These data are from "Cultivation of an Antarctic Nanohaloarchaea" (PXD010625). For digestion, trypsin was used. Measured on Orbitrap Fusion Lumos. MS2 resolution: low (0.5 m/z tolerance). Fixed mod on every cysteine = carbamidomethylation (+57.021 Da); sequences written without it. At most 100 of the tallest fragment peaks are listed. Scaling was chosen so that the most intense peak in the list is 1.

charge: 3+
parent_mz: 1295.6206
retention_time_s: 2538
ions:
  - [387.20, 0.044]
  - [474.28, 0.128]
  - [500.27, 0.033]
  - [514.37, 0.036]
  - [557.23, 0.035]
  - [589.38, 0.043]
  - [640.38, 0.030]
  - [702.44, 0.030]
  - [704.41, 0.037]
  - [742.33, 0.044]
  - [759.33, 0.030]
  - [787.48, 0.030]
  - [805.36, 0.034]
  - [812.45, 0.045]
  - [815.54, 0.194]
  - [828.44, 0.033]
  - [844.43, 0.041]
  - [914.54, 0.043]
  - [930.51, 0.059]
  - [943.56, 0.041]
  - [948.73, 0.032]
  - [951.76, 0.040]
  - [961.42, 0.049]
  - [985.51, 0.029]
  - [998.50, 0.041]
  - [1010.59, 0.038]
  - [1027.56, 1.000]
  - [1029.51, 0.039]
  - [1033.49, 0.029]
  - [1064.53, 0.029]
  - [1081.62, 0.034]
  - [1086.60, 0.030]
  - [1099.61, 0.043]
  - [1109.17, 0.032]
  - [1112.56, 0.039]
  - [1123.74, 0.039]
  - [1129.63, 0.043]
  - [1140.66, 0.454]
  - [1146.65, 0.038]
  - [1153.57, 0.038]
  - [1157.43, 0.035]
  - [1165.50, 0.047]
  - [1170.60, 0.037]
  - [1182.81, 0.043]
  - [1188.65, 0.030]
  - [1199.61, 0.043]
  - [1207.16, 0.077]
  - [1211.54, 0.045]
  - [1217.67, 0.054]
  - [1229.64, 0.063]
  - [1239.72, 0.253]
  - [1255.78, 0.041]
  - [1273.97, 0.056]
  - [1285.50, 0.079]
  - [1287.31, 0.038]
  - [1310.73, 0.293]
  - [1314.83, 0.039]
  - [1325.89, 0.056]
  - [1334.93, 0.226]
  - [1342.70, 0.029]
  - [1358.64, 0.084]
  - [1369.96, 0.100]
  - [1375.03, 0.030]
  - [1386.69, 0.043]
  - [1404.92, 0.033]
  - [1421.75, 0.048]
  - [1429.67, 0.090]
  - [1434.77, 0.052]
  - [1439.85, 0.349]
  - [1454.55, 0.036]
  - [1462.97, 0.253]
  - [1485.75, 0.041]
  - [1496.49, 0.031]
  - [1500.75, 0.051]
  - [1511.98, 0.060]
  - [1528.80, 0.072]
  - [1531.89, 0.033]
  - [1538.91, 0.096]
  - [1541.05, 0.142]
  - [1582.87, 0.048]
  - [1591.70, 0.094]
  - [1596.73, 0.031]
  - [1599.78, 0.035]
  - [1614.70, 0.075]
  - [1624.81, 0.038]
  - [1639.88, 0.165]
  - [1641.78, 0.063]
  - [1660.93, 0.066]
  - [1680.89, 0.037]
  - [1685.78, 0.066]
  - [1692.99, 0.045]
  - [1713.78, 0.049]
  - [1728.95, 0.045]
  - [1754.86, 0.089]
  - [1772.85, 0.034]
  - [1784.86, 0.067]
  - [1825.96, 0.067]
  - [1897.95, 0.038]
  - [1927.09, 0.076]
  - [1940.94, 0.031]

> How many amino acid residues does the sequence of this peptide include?
Length: 39 residues.

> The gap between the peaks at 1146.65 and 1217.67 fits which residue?
It works out to 71.02, which fits alanine (A) (residue mass 71.04).

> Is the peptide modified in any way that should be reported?
Yes. The peptide carries the following: oxidation on M7.

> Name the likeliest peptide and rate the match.
* IADEAGM(ox)TGVGGAAPSAHYGETADTVEAVLPDLLDAVER | 99%

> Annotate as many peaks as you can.
- y4, 474.28
- b5, 500.27
- b6, 557.23
- y5, 589.38
- y6, 702.44
- b7, 704.41
- y7, 815.54
- b9-H2O, 844.43
- y8, 930.51
- b10, 961.42
- y9, 1027.56
- y10, 1140.66
- b13, 1146.65
- b14-H2O, 1199.61
- y22 2+, 1207.16
- b14, 1217.67
- y11, 1239.72
- y12, 1310.73
- y25 2+, 1334.93
- y26 2+, 1369.96
- y13-H2O, 1421.75
- b30 2+, 1429.67
- y13, 1439.85
- y29 2+, 1462.97
- y14, 1538.91
- y31 2+, 1541.05
- b18-H2O or y32 2+, 1591.70
- y15, 1639.88
- y35 2+, 1728.95
- y16, 1754.86
- b19, 1772.85
- y17, 1825.96
- y18, 1927.09

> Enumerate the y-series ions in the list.
y4, y5, y6, y7, y8, y9, y10, y11, y12, y13, y14, y15, y16, y17, y18, y22, y25, y26, y29, y31 and y35.